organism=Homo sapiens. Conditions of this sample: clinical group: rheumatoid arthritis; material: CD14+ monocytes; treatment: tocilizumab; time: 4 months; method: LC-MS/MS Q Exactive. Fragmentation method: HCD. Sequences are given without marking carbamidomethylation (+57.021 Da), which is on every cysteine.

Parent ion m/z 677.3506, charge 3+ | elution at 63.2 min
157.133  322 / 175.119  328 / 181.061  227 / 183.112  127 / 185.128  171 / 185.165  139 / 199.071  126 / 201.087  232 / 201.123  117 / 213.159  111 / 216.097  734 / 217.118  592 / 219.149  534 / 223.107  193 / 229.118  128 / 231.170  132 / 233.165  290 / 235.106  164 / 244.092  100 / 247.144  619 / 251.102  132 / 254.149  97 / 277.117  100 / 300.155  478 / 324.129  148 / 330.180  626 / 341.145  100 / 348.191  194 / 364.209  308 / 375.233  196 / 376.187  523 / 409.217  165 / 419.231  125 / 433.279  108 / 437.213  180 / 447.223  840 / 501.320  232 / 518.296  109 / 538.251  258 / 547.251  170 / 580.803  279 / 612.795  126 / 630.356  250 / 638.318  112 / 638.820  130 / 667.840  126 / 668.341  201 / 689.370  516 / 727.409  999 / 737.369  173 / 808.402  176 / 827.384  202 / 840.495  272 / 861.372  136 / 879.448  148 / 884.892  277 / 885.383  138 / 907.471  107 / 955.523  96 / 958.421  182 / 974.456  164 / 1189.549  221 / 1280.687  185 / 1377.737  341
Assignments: {"175.119": "y1", "501.320": "y4", "630.356": "y5", "727.409": "y6", "364.209": "y6^2", "840.495": "y7", "955.523": "y8", "1280.687": "y11", "1377.737": "y12", "689.370": "y12^2", "907.471": "y16^2", "216.097": "b2", "1189.549": "b11", "199.071": "b2-NH3", "300.155": "int LGE", "324.129": "int GEH", "341.145": "int PEN", "437.213": "int LGEH", "538.251": "int PPDLD"}
Candidates, best first: {"SQLGEHPPDLDLPENLVR with an M+1 precursor": 0.90}
Elemental formula: C88H141N25O30 | Backbone bonds with an ion: 9 of 17 | Taxon: Homo sapiens | Measured neutral mass: 2029.030 Da (M+1 peak) | Residues the ladder does not order: S1-Q2, L3-H6, P8-L10, N15-V17